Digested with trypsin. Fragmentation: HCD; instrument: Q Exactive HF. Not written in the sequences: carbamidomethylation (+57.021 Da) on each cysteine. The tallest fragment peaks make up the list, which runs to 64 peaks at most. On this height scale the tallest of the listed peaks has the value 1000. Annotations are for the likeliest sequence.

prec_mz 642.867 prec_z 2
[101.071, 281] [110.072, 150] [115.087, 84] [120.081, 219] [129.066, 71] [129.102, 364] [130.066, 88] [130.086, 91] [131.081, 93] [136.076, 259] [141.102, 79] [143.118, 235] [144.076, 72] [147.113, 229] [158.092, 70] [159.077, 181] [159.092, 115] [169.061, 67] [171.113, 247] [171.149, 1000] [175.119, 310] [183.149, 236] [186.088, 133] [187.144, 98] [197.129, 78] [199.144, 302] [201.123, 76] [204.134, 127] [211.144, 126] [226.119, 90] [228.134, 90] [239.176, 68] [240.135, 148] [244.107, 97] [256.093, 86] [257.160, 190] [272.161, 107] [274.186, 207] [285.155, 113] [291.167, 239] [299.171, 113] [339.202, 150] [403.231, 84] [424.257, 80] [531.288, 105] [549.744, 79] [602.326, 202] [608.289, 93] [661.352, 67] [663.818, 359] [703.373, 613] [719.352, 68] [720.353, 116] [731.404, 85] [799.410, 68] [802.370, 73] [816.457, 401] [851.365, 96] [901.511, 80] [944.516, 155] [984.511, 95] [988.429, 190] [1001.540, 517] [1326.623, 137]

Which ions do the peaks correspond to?
y1 +R (175.119) | y2 +V (274.186) | y3 +E (403.231) | y4 +Q (531.288) | y5 +A (602.326) | y6 +T (703.373) | y7 +L (816.457) | y8 +Q (944.516) | y9 +G (1001.540) | b2 +LG (171.113) | y1-NH3 (158.092) | y2-NH3 (257.160) | y9-NH3 (984.511) | a2 (143.118) | internal GIG (228.134) | internal IGQ (299.171) | imm Q (101.071)

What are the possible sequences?
LGIGQLTAQEVR (0.99)